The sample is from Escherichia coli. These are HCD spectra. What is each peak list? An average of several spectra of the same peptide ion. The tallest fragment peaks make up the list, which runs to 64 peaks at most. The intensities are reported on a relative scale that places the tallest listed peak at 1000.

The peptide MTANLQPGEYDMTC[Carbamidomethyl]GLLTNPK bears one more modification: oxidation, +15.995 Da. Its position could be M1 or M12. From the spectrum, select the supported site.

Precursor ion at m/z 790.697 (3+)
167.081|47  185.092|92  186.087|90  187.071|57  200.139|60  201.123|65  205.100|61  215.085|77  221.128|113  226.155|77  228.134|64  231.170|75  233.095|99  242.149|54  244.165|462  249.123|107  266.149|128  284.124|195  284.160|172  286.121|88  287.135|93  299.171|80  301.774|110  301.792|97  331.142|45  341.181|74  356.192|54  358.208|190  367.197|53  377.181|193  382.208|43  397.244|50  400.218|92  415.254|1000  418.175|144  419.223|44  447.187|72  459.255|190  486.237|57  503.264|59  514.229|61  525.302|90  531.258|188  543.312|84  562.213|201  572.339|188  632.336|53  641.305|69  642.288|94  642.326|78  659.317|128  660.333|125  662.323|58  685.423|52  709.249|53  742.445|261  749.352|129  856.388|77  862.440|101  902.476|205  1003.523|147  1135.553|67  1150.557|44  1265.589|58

A fit to b4 at 418.175, b5 at 531.258 and b6 at 659.317 is obtained with M12 and not with M1. The site is M12: MTANLQPGEYDM[Oxidation]TC[Carbamidomethyl]GLLTNPK.

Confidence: very high, 99%
Peaks accounted for: y2 = 244.165; y7 = 742.445; y8 = 902.476; int PGEYD = 562.213; int PGE = 284.124; y3 = 358.208; y4 = 459.255; y5 = 572.339; b5 = 531.258; y9 = 1003.523; b4 = 418.175; b6 = 659.317; y4-18^2 = 221.128; b2 = 233.095; b6-17 = 642.288; int TAN = 287.135; int TANL = 400.218; int AN = 186.087; b3-18 = 286.121; int ANL = 299.171; y15^2 = 856.388; y2-18 = 226.155; b2-18 = 215.085; y3-17 = 341.181; int PGEY = 447.187; b6-18 = 641.305; int NL = 228.134; a2 = 205.100; b5-17 = 514.229; int NL-28 = 200.139; a5 = 503.264; y11 = 1265.589; int GE = 187.071; int NLQ = 356.192; int LQ = 242.149; int PGEYDM[Oxidation] = 709.249; y6 = 685.423; int C[Carbamidomethyl]GL = 331.142; y10 = 1150.557